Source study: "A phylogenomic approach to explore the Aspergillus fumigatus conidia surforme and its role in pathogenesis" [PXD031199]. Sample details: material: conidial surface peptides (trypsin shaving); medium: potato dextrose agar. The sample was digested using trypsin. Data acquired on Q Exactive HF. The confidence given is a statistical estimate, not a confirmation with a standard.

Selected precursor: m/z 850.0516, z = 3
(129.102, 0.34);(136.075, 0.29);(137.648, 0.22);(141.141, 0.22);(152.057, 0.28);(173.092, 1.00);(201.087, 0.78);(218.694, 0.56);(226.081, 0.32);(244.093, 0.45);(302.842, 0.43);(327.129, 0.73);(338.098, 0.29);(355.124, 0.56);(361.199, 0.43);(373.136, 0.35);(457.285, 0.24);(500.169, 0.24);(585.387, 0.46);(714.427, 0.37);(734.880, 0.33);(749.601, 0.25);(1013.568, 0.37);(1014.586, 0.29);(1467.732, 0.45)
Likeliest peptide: AEENEYDTEPNDQGEIEKRPGK
Reliability: 90%
Chemical formula: C105H162N30O44; Calculated mass: 2547.1361 Da; Error: -1.2 ppm; Observed mass: 2547.133 Da; Specificity: one end was not made by the enzyme; Order not fixed by the main ion series: A1-E2, E3-E9, P10-Q13, G14-I16, R19-K22
Matched peaks: 173.092 a2, 201.087 b2, 327.129 internal PND, 355.124 internal EEN-H2O, 585.387 y5, 1467.732 y13, 714.427 y6, 1013.568 y9, 373.136 internal EEN, 129.102 y1-H2O, 136.075 imm. Y, 457.285 y4